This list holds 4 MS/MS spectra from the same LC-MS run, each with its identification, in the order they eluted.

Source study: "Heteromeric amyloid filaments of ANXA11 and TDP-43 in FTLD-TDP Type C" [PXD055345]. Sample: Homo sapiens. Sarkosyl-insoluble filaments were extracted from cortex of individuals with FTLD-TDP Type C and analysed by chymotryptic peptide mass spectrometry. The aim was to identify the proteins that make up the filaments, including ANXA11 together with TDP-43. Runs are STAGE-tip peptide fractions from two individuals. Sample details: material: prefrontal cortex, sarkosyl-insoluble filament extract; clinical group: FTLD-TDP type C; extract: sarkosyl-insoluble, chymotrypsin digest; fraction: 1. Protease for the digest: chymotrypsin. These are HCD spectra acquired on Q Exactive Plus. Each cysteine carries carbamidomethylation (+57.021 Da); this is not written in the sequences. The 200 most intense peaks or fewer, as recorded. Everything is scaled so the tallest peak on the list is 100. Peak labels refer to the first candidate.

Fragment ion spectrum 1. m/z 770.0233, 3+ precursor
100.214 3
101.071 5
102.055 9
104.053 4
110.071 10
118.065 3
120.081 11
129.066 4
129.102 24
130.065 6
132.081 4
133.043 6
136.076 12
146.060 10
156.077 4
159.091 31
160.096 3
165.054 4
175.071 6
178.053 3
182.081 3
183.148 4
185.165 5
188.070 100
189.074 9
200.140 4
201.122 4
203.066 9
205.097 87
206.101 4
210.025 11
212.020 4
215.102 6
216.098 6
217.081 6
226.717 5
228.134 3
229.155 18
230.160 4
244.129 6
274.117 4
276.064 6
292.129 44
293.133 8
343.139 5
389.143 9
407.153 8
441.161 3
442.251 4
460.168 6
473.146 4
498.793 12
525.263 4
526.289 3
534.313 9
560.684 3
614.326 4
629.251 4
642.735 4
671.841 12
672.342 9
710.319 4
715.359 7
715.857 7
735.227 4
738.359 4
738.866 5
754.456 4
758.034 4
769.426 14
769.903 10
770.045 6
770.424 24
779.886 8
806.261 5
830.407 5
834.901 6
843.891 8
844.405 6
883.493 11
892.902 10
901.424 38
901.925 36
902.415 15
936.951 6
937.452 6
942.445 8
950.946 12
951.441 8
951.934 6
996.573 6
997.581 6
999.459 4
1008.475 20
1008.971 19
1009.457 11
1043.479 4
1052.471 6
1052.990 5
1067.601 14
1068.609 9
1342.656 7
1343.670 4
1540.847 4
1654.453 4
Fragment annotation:
205.097,y1 +W
292.129,y2 +S
407.153,y3 +D
244.129,b2 +KD
754.456,b6
883.493,b7 +E
442.251,b7(2+)
996.573,b8 +L
498.793,b8(2+)
1067.601,b9 +A
534.313,b9(2+)
614.326,b10(2+) +C
1342.656,b11 +D
671.841,b11(2+)
715.359,b12(2+) +S
843.891,b14(2+) +QE
901.424,b15(2+) +D
950.946,b16(2+) +V
1008.475,b17(2+) +D
274.117,y2-H2O
389.143,y3-H2O
834.901,b14-H2O(2+)
892.902,b15-NH3(2+)
942.445,b16-NH3(2+)
999.459,b17-H2O(2+)
1043.479,b18-NH3(2+)
175.071,internal DS-CO
203.066,internal DS
215.102,internal DV
216.098,internal SQ
276.064,internal CD
460.168,internal DSQE
101.071,Imm-Q
102.055,Imm-E
133.043,Imm-C(cam)
159.091,Imm-W
160.096,Imm-W iso1
206.101,y1 iso1
293.133,y2 iso1
672.342,b11(2+) iso1
715.857,b12(2+) iso1
901.925,b15(2+) iso1
951.441,b16(2+) iso1
997.581,b8 iso1
1008.971,b17(2+) iso1
1068.609,b9 iso1
1343.670,b11 iso1
Proposed peptides:
  KDLRQIELACDSQEDVDSW selected as M+1: confident, 99%
Order not fixed by the main ion series: K1-D2, L3-I6, Q13-E14

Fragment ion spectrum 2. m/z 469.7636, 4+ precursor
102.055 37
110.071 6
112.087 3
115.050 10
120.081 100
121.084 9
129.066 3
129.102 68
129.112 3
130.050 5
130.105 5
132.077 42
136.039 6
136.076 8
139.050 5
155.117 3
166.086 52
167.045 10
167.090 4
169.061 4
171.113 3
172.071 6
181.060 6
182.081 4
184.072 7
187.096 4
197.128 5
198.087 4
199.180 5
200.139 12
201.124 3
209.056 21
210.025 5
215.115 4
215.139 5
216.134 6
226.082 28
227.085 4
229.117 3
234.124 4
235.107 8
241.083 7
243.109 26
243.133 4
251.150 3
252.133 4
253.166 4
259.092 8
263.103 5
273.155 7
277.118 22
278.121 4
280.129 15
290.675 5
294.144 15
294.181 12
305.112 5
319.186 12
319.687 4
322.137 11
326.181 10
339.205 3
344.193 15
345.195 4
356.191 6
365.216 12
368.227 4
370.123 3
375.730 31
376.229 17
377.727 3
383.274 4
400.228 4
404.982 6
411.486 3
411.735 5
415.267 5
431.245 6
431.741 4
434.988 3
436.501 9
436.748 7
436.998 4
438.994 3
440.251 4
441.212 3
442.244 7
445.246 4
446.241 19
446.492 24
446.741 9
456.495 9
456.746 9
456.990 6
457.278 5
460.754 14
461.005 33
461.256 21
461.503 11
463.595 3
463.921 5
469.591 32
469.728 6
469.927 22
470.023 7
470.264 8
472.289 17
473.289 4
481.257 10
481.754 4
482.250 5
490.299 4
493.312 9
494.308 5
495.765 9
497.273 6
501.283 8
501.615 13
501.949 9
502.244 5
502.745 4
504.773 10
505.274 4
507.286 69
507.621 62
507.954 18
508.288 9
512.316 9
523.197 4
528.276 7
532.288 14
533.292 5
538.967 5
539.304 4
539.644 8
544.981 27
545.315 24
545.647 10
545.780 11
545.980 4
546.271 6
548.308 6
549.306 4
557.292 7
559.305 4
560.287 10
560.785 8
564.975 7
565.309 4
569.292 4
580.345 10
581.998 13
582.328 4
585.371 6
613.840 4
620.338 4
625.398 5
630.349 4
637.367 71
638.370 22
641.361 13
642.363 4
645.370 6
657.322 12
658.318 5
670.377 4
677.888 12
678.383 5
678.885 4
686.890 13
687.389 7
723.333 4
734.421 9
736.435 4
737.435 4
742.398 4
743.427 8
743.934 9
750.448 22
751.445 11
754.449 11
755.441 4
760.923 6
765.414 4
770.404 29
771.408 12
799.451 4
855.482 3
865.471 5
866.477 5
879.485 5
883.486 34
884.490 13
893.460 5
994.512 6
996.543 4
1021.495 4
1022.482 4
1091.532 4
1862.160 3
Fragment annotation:
166.086,y1 +F
294.181,y2 +K
365.216,y3 +A
493.312,y4 +K
580.345,y5 +S
290.675,y5(2+)
637.367,y6 +G
319.186,y6(2+)
750.448,y7 +L
375.730,y7(2+)
879.485,y8 +E
440.251,y8(2+)
504.773,y9(2+) +E
569.292,y10(2+) +E
507.286,y13(3+) +LRI
544.981,y14(3+) +L
243.109,b2 +NQ
356.191,b3 +L
996.543,b8
855.482,b15(2+)
620.338,y6-NH3
431.245,y8-H2O(2+)
431.741,y8-NH3(2+)
495.765,y9-H2O(2+)
560.287,y10-H2O(2+)
226.082,b2-NH3
215.115,a2
273.155,internal GSK
344.193,internal GSKA
383.274,internal LLR
415.267,internal SKAK
512.316,internal LRIE
528.276,internal RIEE
102.055,Imm-E
112.087,Imm-R-NH3
120.081,Imm-F
129.112,Imm-R
121.084,Imm-F iso1
167.090,y1 iso1
227.085,b2-NH3 iso1
319.687,y6(2+) iso1
345.195,internal GSKA iso1
376.229,y7(2+) iso1
505.274,y9(2+) iso1
507.621,y13(3+) iso1
507.954,y13(3+) iso2
508.288,y13(3+) iso3
545.315,y14(3+) iso1
545.647,y14(3+) iso2
545.980,y14(3+) iso3
560.785,y10-H2O(2+) iso1
638.370,y6 iso1
751.445,y7 iso1
Proposed peptides:
  NQLLRIEEELGSKAKF selected as M+1: confident, 99%
Order not fixed by the main ion series: N1-Q2, L4-I6

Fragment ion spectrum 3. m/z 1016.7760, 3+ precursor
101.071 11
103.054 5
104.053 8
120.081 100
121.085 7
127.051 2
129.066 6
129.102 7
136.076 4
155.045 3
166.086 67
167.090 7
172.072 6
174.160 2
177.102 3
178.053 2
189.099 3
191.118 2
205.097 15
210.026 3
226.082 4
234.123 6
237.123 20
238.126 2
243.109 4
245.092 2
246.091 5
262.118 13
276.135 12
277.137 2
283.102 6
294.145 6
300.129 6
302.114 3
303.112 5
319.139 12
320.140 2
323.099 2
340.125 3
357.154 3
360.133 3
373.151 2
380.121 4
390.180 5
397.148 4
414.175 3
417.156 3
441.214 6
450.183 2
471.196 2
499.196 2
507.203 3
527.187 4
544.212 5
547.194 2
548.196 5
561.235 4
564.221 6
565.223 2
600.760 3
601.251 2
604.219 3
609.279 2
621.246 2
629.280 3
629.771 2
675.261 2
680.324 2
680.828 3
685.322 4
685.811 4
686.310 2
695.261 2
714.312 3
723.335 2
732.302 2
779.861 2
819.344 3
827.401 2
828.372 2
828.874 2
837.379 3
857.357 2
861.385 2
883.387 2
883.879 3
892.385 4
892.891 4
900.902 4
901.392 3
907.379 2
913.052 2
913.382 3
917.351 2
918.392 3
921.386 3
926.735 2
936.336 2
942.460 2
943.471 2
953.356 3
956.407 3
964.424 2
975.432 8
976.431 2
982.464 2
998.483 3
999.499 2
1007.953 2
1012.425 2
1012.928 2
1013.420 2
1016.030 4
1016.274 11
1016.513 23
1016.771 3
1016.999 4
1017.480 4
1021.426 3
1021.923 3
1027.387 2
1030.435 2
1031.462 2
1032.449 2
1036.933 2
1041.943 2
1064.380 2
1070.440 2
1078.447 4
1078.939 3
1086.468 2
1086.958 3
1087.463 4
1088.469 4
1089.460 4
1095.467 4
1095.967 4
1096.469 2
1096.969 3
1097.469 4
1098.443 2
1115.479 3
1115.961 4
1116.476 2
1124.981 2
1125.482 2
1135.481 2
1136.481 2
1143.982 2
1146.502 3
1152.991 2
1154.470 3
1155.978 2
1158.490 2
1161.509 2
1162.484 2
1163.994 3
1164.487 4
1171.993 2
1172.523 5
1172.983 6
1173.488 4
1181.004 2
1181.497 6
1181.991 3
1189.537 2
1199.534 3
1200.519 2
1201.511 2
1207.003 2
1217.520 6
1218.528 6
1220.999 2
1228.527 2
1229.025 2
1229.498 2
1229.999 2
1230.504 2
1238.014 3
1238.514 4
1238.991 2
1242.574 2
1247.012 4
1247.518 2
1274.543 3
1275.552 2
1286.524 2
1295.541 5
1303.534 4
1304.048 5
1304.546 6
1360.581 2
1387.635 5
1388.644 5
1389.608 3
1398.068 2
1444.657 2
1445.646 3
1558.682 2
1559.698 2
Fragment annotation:
166.086,y1 +F
237.123,y2 +A
294.145,y3 +G
441.214,y4 +F
857.357,y9
172.072,b2 +GN
300.129,b3 +Q
357.154,b4 +G
414.175,b5 +G
561.235,b6 +F
732.302,b8 +GN
819.344,b9 +S
975.432,b10 +R
1032.449,b11 +G
1146.502,b13 +GG
1217.520,b14 +A
609.279,b14(2+)
1274.543,b15 +G
1387.635,b16 +L
1444.657,b17 +G
1558.682,b18 +N
779.861,b18(2+)
900.902,b20(2+) +NQ
1095.467,b24(2+)
1181.004,b27(2+) +GGG
1303.534,b29(2+) +MN
276.135,y3-H2O
155.045,b2-NH3
283.102,b3-NH3
340.125,b4-NH3
397.148,b5-NH3
544.212,b6-NH3
1199.534,b14-H2O
1200.519,b14-NH3
600.760,b14-NH3(2+)
629.280,b15-NH3(2+)
685.322,b16-H2O(2+)
685.811,b16-NH3(2+)
714.312,b17-NH3(2+)
828.372,b19-NH3(2+)
892.385,b20-NH3(2+)
964.424,b22-NH3(2+)
1021.426,b23-NH3(2+)
1086.468,b24-H2O(2+)
1115.479,b25-NH3(2+)
1143.982,b26-NH3(2+)
1171.993,b27-H2O(2+)
1238.014,b28-NH3(2+)
1189.537,a14
129.066,internal GA
177.102,internal GF-CO
205.097,internal GF
234.123,internal NF-CO
243.109,internal NQ
246.091,internal NM
262.118,internal NF
303.112,internal NMG
319.139,internal FGN
360.133,internal NMGG
101.071,Imm-Q
104.053,Imm-M
120.081,Imm-F
121.085,Imm-F iso1
167.090,y1 iso1
238.126,y2 iso1
277.137,y3-H2O iso1
320.140,internal FGN iso1
686.310,b16-NH3(2+) iso1
828.874,b19-NH3(2+) iso1
892.891,b20-NH3(2+) iso1
976.431,b10 iso1
1021.923,b23-NH3(2+) iso1
1095.967,b24(2+) iso1
1096.469,b24(2+) iso2
1096.969,b24(2+) iso3
1181.497,b27(2+) iso1
1181.991,b27(2+) iso2
1218.528,b14 iso1
1238.514,b28-NH3(2+) iso1
1275.552,b15 iso1
1388.644,b16 iso1
1559.698,b18 iso1
Proposed peptides:
  GNQGGFGNSRGGGAGLGNNQGSNMGGGMNFGAF selected as M+2: probable, 95%
Order not fixed by the main ion series: G1-N2, G7-N8, N19-Q20, G21-M24, M28-N29

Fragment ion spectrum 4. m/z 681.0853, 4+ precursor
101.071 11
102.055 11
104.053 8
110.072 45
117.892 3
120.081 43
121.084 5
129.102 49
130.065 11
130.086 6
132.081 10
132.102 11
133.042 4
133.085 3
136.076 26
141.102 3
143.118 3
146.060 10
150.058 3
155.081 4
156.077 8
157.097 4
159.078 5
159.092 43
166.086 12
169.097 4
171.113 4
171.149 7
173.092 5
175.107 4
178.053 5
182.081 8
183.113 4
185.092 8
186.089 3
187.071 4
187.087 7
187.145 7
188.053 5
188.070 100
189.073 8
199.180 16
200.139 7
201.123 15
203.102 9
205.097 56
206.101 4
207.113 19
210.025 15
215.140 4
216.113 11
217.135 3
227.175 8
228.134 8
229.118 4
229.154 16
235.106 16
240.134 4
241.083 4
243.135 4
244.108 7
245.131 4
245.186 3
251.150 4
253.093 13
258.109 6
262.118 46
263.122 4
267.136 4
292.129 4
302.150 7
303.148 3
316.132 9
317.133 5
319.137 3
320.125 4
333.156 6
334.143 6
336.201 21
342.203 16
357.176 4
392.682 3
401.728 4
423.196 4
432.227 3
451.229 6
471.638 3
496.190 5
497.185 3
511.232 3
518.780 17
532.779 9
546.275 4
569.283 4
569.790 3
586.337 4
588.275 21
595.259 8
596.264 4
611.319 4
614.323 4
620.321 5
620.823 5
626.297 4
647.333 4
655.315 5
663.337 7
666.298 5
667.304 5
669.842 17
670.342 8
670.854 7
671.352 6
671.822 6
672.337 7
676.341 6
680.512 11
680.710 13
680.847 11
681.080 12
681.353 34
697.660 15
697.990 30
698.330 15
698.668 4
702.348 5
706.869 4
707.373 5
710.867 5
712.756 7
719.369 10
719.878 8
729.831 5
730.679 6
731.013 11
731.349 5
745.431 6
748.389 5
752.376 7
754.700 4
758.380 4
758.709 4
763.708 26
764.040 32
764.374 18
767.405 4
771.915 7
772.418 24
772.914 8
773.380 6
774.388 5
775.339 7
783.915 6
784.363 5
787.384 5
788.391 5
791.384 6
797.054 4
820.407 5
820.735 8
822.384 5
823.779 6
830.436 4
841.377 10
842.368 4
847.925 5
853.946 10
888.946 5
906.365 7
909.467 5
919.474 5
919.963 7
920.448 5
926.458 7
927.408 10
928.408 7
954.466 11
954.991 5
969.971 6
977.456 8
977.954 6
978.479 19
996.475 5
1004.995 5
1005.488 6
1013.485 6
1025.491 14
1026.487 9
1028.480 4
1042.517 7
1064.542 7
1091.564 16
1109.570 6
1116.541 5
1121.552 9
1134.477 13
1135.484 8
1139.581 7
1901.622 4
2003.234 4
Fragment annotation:
205.097,y1 +W
262.118,y2 +G
333.156,y3 +A
432.227,y4 +V
927.408,y8
336.201,b3 +VVH
451.229,b4 +D
655.315,b6 +GF
784.363,b7 +E
392.682,b7(2+)
841.377,b8 +G
954.466,b9 +L
1025.491,b10 +A
669.842,b13(2+) +KGQ
719.369,b14(2+) +V
847.925,b16(2+) +QE
763.708,b21(3+)
820.407,b23(3+) +VA
187.087,y1-H2O
244.108,y2-H2O
666.298,y6-H2O
710.867,b14-NH3(2+)
888.946,b17-NH3(2+)
171.149,a2
676.341,precursor-H2O(4+)
228.134,internal VAG
320.125,internal DGF
357.176,internal VQE
423.196,internal HDVA
496.190,internal GWHD
101.071,Imm-Q
102.055,Imm-E
110.072,Imm-H
120.081,Imm-F
159.092,Imm-W
121.084,Imm-F iso1
206.101,y1 iso1
263.122,y2 iso1
667.304,y6-H2O iso1
670.342,b13(2+) iso1
764.040,b21(3+) iso1
764.374,b21(3+) iso2
820.735,b23(3+) iso1
928.408,y8 iso1
1026.487,b10 iso1
Proposed peptides:
  VVHDGFEGLAKGQVQEVGWHDVAGW selected as M+1: probable, 95%
Order not fixed by the main ion series: V1-H3, G5-F6, K11-Q13, Q15-E16, G18-D21